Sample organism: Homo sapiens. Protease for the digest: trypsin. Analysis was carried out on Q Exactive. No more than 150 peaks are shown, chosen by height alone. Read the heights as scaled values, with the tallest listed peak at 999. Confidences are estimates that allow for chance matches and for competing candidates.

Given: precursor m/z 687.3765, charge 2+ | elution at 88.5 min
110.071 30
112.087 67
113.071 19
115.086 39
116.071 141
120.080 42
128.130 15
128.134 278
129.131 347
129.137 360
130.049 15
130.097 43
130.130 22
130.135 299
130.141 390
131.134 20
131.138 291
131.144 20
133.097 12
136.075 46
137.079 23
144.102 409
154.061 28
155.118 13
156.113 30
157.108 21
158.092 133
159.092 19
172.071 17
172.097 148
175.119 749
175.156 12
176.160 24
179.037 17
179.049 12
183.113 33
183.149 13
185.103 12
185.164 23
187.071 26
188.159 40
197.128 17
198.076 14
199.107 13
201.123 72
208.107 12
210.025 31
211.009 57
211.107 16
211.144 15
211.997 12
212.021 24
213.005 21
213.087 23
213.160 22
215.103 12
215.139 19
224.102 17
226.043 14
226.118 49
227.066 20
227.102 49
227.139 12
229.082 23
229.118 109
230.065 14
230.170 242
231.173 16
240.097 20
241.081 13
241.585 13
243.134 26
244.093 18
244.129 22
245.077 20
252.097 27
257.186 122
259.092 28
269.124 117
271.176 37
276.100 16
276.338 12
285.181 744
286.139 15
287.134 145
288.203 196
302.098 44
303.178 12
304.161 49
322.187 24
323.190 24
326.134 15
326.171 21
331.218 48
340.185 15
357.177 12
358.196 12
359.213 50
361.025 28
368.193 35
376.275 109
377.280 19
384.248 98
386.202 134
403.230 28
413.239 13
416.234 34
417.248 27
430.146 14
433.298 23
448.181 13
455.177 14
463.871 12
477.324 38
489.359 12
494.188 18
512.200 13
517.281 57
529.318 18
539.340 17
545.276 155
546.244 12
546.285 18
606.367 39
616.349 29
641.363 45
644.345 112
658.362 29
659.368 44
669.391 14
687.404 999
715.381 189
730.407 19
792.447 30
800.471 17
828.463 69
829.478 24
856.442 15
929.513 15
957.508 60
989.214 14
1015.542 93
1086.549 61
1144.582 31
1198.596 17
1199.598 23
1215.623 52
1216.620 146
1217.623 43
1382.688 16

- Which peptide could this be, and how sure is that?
  - (tmt)-EGEVALEELR	near certain, 99%

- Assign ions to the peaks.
  y1 at 175.12; y2 at 288.20; y3 at 417.25; y5 at 659.37; y6 at 730.41; y7 at 829.48; y9 at 1015.54; b1 at 359.21; b2 at 416.23; b3 at 545.28; b4 at 644.35; b5 at 715.38; b6 at 828.46; b7 at 957.51; b8 at 1086.55; y1-H2O at 157.11; y1-NH3 at 158.09; y2-NH3 at 271.18; y5-H2O at 641.36; a1 at 331.22; a3 at 517.28; a4 at 616.35; a6 at 800.47; a7 at 929.51; internal-GEV at 286.14; internal-GEVA at 357.18; internal-EVAL at 413.24; R-NH3 immonium at 112.09; whole tag at 230.17; tag reporter at 128.13; tag reporter at 128.13; tag reporter at 129.13; tag reporter at 129.14; tag reporter at 130.13; tag reporter at 130.14; tag reporter at 130.14; tag reporter at 131.13; tag reporter at 131.14; tag reporter at 131.14; whole tag 13C at 231.17

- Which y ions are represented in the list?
  y1, y2, y3, y5, y6, y7 and y9.

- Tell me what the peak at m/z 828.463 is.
  m/z: 828.463 | Ion: b6 | Description: the first 6 residues (EGEVAL), charge 1+

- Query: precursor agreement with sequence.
  Error in ppm: -1.2 (calculated m/z 687.3773).

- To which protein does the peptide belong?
  Tuftelin (TUFT1, Q9NNX1), residues 252 to 261.